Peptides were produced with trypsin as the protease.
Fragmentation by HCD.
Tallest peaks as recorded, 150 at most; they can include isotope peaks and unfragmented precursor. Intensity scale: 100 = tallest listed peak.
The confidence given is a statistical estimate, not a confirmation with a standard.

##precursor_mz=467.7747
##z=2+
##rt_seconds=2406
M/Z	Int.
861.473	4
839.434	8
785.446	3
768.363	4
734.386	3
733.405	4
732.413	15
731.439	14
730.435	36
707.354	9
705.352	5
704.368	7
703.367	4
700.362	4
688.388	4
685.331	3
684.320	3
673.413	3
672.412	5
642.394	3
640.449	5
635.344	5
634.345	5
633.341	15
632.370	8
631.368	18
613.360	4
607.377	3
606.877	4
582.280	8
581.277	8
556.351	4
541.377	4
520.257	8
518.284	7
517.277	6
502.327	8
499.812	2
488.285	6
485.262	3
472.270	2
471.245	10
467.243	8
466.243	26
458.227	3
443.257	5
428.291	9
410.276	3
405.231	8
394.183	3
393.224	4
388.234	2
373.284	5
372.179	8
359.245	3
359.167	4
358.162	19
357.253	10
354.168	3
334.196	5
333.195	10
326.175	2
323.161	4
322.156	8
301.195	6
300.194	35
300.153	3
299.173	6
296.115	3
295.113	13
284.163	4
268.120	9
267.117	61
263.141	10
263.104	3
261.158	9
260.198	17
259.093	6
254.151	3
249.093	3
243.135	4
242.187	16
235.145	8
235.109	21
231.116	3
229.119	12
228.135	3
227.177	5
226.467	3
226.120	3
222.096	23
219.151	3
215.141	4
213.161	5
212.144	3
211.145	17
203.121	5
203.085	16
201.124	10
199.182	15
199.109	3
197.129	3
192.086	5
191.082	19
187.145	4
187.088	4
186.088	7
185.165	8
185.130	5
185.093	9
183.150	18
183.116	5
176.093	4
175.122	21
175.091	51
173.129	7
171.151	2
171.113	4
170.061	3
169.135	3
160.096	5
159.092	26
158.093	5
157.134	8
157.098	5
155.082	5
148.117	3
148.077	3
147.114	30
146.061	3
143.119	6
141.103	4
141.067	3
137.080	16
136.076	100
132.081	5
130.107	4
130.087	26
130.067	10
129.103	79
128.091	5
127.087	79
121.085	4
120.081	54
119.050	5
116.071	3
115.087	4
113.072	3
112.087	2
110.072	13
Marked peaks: 136.076 immonium Y | 137.080 immonium Y iso1 | 185.130 y(2)-18 | 267.117 a(2) | 268.120 a(2) iso1 | 295.113 b(2) | 296.115 b(2) iso1 | 300.194 y(3) | 301.195 y(3) iso1 | 394.183 b(3) | 428.291 y(4) | 541.377 y(5) | 640.449 y(6) | 732.413 b(6)
Likeliest peptide: MYVLKPIA
Conf.: 65%
Neutral mass: 933.535 Da